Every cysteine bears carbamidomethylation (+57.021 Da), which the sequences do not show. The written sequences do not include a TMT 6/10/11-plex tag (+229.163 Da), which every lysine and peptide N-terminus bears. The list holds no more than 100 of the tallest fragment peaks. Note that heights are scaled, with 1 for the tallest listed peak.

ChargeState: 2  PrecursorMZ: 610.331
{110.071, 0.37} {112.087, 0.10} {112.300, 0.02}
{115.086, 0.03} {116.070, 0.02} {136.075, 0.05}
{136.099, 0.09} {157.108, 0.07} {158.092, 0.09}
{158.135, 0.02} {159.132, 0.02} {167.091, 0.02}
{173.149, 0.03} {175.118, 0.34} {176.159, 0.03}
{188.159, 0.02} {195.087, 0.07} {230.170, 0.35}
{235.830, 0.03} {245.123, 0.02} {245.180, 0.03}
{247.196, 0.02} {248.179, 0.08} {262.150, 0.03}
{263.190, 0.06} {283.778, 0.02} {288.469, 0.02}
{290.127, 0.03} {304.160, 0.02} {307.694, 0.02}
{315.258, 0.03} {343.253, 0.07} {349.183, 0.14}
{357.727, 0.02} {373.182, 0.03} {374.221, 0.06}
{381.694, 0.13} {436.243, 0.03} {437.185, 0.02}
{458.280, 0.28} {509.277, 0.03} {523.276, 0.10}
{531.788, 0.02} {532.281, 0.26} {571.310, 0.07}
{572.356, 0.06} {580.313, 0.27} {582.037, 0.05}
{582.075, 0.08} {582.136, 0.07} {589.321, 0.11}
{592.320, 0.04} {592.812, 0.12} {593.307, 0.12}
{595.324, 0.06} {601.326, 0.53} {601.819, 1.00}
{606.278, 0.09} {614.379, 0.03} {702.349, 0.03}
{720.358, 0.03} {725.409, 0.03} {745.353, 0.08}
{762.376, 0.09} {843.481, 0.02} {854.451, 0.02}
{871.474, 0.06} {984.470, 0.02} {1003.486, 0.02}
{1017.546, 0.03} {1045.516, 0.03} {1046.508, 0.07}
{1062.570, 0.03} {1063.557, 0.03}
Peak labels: 112.09: immonium R-NH3 | 157.11: y(1)-H2O+ | 158.09: y(1)-NH3+ | 175.12: y(1)+ | 230.17: cleaved tag | 245.12: y(2)-NH3+ | 262.15: y(2)+ | 315.26: a(1)+ | 343.25: b(1)+ | 349.18: y(3)+ | 373.18: y(6)-NH3++ | 381.69: y(6)++ | 436.24: b(5)++ | 458.28: b(2)+ | 523.28: b(7)++ | 601.33: parent-H2O++ | 601.82: parent-NH3++ | 606.28: y(5)+ | 614.38: b(3)+ | 725.41: b(4)-NH3+ | 745.35: y(6)-NH3+ | 762.38: y(6)+ | 843.48: a(5)+ | 854.45: b(5)-NH3+ | 871.47: b(5)+
Putative peptide: IDRQESSR 0.95
Modified residues: only the fixed ones; Intensity explained: 57%; Bonds covered: 6 of 7; Precursor neutral mass: 1218.647 Da; Order not shown by the fragments: Q4-E5

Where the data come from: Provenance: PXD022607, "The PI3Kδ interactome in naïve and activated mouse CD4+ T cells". The sample was prepared from Mus musculus. The sample: material: CD4+ T cell blasts; extract: streptavidin affinity purification; mixed: p110δ-AviTag vs control pull-down, unstimulated vs TCR-stimulated. Peptides were generated by digestion with trypsin. Recorded with HCD fragmentation (instrument: Q Exactive Plus).